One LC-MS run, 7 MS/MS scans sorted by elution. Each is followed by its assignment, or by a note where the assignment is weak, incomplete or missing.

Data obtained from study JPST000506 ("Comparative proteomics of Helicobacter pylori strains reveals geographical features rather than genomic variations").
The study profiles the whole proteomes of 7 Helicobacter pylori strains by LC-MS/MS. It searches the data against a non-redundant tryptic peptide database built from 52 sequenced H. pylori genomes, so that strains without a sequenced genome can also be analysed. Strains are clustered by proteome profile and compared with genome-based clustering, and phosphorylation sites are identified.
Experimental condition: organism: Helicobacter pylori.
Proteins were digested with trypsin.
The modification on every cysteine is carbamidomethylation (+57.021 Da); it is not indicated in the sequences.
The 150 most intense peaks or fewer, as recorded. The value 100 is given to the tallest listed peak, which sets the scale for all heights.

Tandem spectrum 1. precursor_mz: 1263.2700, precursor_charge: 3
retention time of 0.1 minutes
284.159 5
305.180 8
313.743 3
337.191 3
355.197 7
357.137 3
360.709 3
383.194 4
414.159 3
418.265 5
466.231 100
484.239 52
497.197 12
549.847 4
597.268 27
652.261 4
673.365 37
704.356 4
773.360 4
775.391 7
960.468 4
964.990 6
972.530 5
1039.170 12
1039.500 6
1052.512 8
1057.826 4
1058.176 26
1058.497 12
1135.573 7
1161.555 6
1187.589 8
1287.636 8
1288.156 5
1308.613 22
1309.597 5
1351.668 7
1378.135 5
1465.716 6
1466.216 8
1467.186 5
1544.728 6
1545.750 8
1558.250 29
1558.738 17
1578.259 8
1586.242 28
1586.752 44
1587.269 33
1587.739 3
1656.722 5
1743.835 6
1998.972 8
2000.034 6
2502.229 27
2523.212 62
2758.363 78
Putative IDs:
- QASVTMGPSGNGGAAGAFLDAALAQHVFNSANAGNDLSAK	90%
Calculated mass: 3786.8020 Da; Bond coverage: 12 of 39; Protein match: Hop family adhesin AlpB (alpB, A0A7K1P1C6); Order not fixed by the main ion series: Q1-N11, G12-A15, G16-A17, F18-L23, A24-Q25, H26-V27, N29-S30, A31-N32, G34-D36, S38-K40
Identified fragments: y3 at 305.18, y4 at 418.27, y7 at 704.36, y8 at 775.39, y10 at 960.47, y12 at 1161.56, y13 at 1308.61, y15 at 1544.73, y17 at 1743.84, y23 2+ at 1187.59, y25 at 2502.23, y29 at 2758.36

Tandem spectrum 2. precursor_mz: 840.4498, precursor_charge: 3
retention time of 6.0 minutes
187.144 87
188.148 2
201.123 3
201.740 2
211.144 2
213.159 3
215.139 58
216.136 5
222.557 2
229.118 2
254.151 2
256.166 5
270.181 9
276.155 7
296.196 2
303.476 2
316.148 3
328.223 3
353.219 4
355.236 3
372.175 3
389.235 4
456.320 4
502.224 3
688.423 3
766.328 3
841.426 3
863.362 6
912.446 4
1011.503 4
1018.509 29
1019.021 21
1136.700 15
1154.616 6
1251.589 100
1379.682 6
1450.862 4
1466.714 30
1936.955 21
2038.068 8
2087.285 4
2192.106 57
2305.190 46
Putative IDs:
- TLLGVVLEEVSKPSFECLELEK	90%
Calculated mass: 2518.3240 Da; Bond coverage: 10 of 21; Protein match: Replication restart protein PriA (priA, O25149); Order not fixed by the main ion series: T1-L2, G4-V5, E8-V10, P13-E19, E21-K22
Identified fragments: y2 at 276.16, y3 at 389.24, y10 at 1251.59, y11 at 1379.68, y12 at 1466.71, y15 2+ at 912.45, y16 at 1936.96, y17 2+ at 1018.51, y19 at 2192.11, y20 at 2305.19, b2 at 215.14, b3 at 328.22, a2 at 187.14, int(EV-CO) at 201.12, int(VL) at 213.16, int(EV) at 229.12, int(GVV) at 256.17, int(LGV) at 270.18, int(EVS) at 316.15, int(LEE) at 372.18, a2 isotope at 188.15

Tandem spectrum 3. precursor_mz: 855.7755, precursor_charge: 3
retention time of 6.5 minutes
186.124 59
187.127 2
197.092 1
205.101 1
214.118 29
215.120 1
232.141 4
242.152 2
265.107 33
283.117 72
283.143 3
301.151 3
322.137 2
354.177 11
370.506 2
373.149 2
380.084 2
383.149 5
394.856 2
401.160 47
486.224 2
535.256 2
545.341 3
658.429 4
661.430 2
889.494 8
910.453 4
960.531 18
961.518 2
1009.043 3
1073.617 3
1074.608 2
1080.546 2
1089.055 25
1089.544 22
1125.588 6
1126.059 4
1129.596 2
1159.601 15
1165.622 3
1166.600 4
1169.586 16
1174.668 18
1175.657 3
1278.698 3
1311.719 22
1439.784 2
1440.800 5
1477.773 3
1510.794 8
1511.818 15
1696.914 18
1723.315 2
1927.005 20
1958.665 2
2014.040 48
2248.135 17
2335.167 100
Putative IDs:
- M(ox)RHYETMFILKPTLVEEEIK(ac)	35%
- NLSLDQKNESFNVGKSSDLQSVR	10%
- (ac)-M(ox)RHYETMFILKPTLVEEEIK	5%
Identified fragments (top candidate): none

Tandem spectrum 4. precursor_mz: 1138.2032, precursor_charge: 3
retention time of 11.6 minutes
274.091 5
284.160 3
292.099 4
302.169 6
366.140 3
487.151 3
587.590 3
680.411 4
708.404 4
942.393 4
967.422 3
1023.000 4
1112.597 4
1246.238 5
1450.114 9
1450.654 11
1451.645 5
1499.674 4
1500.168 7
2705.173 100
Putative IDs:
- STIIVGHPEENEGEFEELSAFLDEFRFDR	60%
Identified fragments: y22 at 2705.17, y25 2+ at 1499.67, b3 at 302.17, b7 at 708.40, y7-NH3 at 967.42, b3-H2O at 284.16, a7 at 680.41, y25 2+ isotope at 1500.17

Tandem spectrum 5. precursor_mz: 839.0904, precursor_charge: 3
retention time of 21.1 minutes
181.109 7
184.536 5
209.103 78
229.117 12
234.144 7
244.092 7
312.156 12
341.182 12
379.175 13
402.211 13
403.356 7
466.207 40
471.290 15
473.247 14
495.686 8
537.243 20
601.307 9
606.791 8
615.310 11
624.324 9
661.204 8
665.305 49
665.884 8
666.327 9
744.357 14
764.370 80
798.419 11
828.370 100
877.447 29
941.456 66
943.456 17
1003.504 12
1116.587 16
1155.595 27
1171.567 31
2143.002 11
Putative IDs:
- VSTATSSQGLALMVEVLYQASGM(ox)R	90%
Calculated mass: 2514.2458 Da; Bond coverage: 9 of 23; Order not fixed by the main ion series: V1-Q8, G9-A11, M13-V16, G22-R24
Identified fragments: y3 at 379.18, y4 at 466.21, y5 at 537.24, y6 at 665.31, y7 at 828.37, y8 at 941.46, y16 2+ at 877.45, b11 at 1003.50, b12 at 1116.59, y4-CH4SO at 402.21, y5-CH4SO at 473.25, y6-CH4SO at 601.31, y7-CH4SO at 764.37, b4-H2O at 341.18, b8-H2O at 744.36, int(VE) at 229.12

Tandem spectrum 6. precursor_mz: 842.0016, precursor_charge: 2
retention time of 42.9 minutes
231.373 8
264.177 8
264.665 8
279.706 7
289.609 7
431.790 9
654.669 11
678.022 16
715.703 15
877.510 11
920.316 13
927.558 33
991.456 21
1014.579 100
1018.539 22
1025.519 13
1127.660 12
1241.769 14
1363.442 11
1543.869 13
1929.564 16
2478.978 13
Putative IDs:
- ITVELISPVALELGTK	60%
Identified fragments: y9 at 927.56, y10 at 1014.58, y11 at 1127.66

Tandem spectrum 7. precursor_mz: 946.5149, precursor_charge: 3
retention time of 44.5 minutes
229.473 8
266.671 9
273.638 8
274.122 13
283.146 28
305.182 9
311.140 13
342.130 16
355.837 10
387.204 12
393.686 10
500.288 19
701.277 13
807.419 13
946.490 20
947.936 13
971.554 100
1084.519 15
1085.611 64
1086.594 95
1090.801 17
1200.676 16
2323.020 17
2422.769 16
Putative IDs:
- AMALLLQNLGANLEWLDPNTLQISAK	60%
Identified fragments: y3 at 305.18, y9 at 971.55, y10 at 1086.59, b3 at 274.12, b4 at 387.20, b5 at 500.29